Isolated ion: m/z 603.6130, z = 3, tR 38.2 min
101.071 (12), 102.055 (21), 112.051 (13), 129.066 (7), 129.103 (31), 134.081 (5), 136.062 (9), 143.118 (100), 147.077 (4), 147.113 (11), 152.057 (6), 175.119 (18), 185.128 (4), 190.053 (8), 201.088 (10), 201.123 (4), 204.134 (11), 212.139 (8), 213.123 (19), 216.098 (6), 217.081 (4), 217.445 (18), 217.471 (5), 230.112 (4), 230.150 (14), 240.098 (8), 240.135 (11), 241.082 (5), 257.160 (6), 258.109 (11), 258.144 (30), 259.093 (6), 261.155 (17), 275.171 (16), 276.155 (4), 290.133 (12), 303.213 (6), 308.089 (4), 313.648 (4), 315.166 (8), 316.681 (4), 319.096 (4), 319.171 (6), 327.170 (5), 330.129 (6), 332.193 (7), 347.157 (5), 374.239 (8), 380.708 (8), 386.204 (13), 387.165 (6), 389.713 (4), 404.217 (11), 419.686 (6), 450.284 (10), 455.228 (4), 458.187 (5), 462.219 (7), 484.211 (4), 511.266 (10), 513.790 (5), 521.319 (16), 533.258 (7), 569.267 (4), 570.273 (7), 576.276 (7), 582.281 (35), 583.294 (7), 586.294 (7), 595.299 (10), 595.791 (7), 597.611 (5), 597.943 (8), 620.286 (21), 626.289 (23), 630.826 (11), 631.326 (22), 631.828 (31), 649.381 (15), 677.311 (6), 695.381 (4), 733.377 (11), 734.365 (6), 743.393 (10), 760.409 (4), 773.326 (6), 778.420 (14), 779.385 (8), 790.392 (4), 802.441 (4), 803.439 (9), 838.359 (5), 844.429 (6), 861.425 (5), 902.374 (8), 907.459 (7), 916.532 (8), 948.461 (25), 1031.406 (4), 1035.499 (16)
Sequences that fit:
- [Carbamidomethyl]-RPAEDM[Oxidation]EEEQAFKR | uncertain
- RPAE[Carbamidomethyl]DM[Oxidation]EEEQAFKR | outside chance
Same sequence; the site is what is uncertain.
Fragment assignments (first sequence):
101.07 Imm-Q
102.06 Imm-E
175.12 y1
303.21 y2
313.65 b5++
316.68 y5-NH3++
380.71 y6-H2O++
387.17 b6++
389.71 y6++
450.28 y3
511.27 b4
521.32 y4
582.28 prec-CH4SO+++
597.61 prec-H2O+++
597.94 prec-NH3+++
626.29 b5
649.38 y5
760.41 y6-H2O
773.33 b6
778.42 y6
902.37 b7
907.46 y7
1031.41 b8

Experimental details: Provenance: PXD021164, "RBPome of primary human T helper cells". The origin of the sample is Homo sapiens. Sample details: material: CD4+ T helper cells (TH0 culture); treatment: UV crosslinking; extract: oligo-dT RNA interactome capture eluate, RNase treated. The protease used was trypsin. The peptide ions were fragmented by HCD; the mass spectrometer was Q Exactive HF.